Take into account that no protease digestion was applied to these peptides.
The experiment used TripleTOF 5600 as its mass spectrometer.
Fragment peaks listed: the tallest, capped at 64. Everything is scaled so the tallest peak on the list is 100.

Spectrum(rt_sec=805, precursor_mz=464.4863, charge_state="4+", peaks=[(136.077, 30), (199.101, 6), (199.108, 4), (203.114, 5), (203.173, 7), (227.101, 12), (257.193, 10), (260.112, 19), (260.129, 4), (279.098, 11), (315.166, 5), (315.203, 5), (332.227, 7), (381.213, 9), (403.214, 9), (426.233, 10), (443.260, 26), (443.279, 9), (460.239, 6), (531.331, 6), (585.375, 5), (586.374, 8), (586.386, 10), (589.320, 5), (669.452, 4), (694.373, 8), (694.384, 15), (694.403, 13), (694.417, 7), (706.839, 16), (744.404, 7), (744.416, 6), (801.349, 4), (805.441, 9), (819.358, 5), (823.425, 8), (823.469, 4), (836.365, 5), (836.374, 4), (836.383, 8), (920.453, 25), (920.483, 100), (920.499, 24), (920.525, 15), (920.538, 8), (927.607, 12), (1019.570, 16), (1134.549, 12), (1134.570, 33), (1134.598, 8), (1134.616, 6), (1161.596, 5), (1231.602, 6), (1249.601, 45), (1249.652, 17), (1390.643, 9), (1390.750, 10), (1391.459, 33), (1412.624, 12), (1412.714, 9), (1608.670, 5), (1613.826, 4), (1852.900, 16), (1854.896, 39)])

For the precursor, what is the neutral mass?
Using (m/z − 1.00728) × 4, the mass is 1853.916 Da.

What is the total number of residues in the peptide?
It has 15 residues.

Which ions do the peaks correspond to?
ion	m/z
y4	531.331
y5	694.384
y6	823.425
y7	920.483
y8	1019.570
y9	1134.570
y10	1249.601
y11^2	706.839
b3	315.203
b4	443.260
b7	836.374
y10-18	1231.602
b2-17	199.108
b4-17	426.233
b7-17	819.358
p-17^4	460.239
p	1854.896
internal PE	227.101
internal YD	279.098
internal SVQ	315.166
imm(Y)	136.077

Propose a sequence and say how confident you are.
1. KSVQYDDVPEYKDRL - confident, 99%

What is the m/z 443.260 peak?
The signal at m/z 443.260 corresponds to b4, namely the first 4 residues (KSVQ), charge 1+.

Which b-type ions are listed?
b3, b4 and b7.

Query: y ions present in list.
y4, y5, y6, y7, y8, y9, y10 and y11.